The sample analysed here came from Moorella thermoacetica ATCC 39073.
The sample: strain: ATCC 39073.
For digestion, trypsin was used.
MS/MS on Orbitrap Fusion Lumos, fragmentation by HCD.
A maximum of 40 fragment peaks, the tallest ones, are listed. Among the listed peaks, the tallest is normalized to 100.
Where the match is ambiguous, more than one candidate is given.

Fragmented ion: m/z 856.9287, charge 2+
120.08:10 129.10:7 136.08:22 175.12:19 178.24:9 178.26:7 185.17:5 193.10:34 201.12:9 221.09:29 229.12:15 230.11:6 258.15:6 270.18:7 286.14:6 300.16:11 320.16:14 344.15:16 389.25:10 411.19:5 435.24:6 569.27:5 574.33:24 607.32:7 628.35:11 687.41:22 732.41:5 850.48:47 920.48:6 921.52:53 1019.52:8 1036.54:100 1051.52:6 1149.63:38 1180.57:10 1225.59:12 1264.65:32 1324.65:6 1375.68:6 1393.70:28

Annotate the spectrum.
175.12 [y1+ +R]; 574.33 [y5+]; 687.41 [y6+ +L]; 850.48 [y7+ +Y]; 921.52 [y8+ +A]; 1036.54 [y9+ +N[+0.9840]]; 1149.63 [y10+ +L]; 1264.65 [y11+ +D]; 1393.70 [y12+ +E]; 221.09 [b2+ +GY]; 320.16 [b3+ +V]; 1019.52 [y9-NH3+]; 1375.68 [y12-H2O+]; 193.10 [a2+]; 201.12 [internal VE-CO]; 229.12 [internal VE]; 230.11 [internal QT]; 300.16 [internal LN[+0.9840]A]; 344.15 [internal VED]; 136.08 [Imm-Y]

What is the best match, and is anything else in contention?
GYVEDLN[+0.9840]AYLGQTLR
Certainty: 0.99